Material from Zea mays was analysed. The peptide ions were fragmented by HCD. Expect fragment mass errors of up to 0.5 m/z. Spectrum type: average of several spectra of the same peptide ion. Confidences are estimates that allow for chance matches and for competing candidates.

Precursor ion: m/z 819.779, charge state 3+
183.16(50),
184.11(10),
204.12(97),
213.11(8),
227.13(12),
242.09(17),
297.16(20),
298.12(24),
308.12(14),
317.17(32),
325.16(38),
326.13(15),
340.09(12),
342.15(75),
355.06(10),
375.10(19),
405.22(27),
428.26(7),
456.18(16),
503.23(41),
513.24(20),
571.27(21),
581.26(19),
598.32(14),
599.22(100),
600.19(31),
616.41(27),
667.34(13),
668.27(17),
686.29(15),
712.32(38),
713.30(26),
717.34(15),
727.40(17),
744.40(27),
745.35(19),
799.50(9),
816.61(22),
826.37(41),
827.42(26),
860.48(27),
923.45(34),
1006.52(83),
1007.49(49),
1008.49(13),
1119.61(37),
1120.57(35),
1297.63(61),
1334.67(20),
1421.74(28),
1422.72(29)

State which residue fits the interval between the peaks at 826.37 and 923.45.
A difference of 97.08 is observed; it matches proline (P), residue mass 97.05.

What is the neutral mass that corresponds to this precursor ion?
The expression (m/z − 1.00728) × 3 evaluates to 2456.315 Da.

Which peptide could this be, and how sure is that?
DIEQLLNPISSQLFDQLVSIGK
Posterior probability: 99%

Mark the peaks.
204.12 y2
317.17 y3
340.09 b3-H2O
503.23 y5
571.27 a5
581.26 b5-H2O
598.32 y6-H2O
599.22 b5
600.19 b5 13C
616.41 y6
668.27 y12++
712.32 b6
717.34 b13-H2O++
727.40 y7-NH3
744.40 y7
816.61 y15++
826.37 b7
827.42 b7 13C
923.45 b8
1006.52 y9
1007.49 y9 13C
1119.61 y10
1334.67 y12
1421.74 y13
1422.72 y13 13C

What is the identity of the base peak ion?
m/z 599.22 = b5; the first 5 residues (DIEQL), charge 1+.

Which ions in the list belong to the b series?
b5, b6, b7 and b8.

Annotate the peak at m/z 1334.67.
The ion observed at m/z 1334.67 is y12. It represents the last 12 residues (SQLFDQLVSIGK), charge 1+.

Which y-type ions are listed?
y2, y3, y5, y6, y7, y9, y10, y12, y13 and y15.